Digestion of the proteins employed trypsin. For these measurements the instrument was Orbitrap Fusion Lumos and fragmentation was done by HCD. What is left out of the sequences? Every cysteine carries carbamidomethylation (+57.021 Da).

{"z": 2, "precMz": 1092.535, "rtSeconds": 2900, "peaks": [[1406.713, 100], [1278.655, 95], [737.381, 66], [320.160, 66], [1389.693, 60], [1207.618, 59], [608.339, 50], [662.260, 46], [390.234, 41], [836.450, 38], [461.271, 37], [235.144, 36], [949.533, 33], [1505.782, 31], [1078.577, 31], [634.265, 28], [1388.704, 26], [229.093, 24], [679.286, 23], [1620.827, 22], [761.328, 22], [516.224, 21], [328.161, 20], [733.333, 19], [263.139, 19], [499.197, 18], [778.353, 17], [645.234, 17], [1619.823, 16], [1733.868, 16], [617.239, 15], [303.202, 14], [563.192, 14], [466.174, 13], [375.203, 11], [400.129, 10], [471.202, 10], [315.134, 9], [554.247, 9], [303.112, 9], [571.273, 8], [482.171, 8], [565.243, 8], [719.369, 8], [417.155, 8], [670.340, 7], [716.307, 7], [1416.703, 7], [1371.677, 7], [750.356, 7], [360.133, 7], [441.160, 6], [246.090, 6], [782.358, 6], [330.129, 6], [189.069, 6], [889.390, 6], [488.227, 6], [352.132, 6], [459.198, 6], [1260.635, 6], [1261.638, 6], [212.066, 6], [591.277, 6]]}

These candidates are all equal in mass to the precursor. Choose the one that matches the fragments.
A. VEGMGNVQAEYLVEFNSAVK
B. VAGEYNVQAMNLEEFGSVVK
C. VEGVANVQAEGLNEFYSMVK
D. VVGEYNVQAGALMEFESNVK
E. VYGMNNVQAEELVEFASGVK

Answer: E, VYGMNNVQAEELVEFASGVK. Matched b and y ions stand at 0 for A, 0 for B, 0 for C, 0 for D and 19 for E.

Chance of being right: 99%
Assignments:
m/z 189.069: GM internal
m/z 229.093: NN internal
m/z 235.144: a2
m/z 246.090: MN internal
m/z 263.139: b2
m/z 303.112: GMN internal
m/z 303.202: y3
m/z 320.160: b3
m/z 328.161: NNV internal
m/z 330.129: AEE internal
m/z 352.132: YGM internal
m/z 360.133: MNN internal
m/z 390.234: y4
m/z 417.155: GMNN internal
m/z 459.198: MNNV internal
m/z 461.271: y5
m/z 466.174: YGMN internal
m/z 565.243: b5
m/z 608.339: y6
m/z 662.260: b6-NH3
m/z 679.286: b6
m/z 719.369: y7-H2O
m/z 737.381: y7
m/z 750.356: a7
m/z 761.328: b7-NH3
m/z 778.353: b7
m/z 836.450: y8
m/z 889.390: b8-NH3
m/z 949.533: y9
m/z 1078.577: y10
m/z 1207.618: y11
m/z 1260.635: y12-H2O
m/z 1261.638: y12-NH3
m/z 1278.655: y12
m/z 1388.704: y13-H2O
m/z 1389.693: y13-NH3
m/z 1406.713: y13
m/z 1505.782: y14
m/z 1619.823: y15
m/z 1620.827: y15 13C
m/z 1733.868: y16